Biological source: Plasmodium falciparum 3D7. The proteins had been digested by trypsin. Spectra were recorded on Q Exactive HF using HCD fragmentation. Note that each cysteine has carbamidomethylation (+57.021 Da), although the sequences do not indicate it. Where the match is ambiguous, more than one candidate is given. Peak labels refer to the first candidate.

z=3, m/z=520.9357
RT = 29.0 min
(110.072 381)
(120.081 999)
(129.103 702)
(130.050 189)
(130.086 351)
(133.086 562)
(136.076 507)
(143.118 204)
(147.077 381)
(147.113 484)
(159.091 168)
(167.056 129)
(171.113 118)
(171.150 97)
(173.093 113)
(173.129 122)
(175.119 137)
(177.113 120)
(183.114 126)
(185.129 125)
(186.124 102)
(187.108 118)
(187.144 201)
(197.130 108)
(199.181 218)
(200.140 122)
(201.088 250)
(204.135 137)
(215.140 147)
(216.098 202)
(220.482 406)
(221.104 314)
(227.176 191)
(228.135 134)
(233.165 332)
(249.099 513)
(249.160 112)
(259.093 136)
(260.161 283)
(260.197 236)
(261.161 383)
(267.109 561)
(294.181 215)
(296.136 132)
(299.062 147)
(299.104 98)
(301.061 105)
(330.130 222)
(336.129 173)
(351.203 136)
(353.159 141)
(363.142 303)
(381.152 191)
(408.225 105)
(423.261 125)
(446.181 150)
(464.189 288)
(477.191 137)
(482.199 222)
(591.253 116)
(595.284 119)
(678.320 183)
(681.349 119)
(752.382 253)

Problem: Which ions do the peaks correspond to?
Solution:
129.103  y(1)-H2O+
267.109  b(2)+
249.099  b(2)-H2O+
136.076  imm Y
147.113  y(1)+
110.072  imm H
130.086  y(1)-NH3+
464.189  b(4)-H2O+
752.382  y(6)+
260.197  y(2)+
330.130  internal-AEE
482.199  b(4)+
678.320  b(6)-H2O+
336.129  b(3)-H2O+
353.159  internal-HSQ
423.261  y(3)+
595.284  b(5)+
681.349  y(5)+

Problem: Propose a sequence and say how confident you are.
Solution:
  EHSQLTLAEEYLK | confident, 99%

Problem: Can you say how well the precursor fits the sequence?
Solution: The expected m/z is 520.9350, making the error +1.4 ppm.

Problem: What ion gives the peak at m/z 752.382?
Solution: The ion observed at m/z 752.382 is y(6)+. It represents the last 6 residues (AEEYLK), charge 1+.

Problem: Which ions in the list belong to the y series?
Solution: y1, y2, y3, y5 and y6.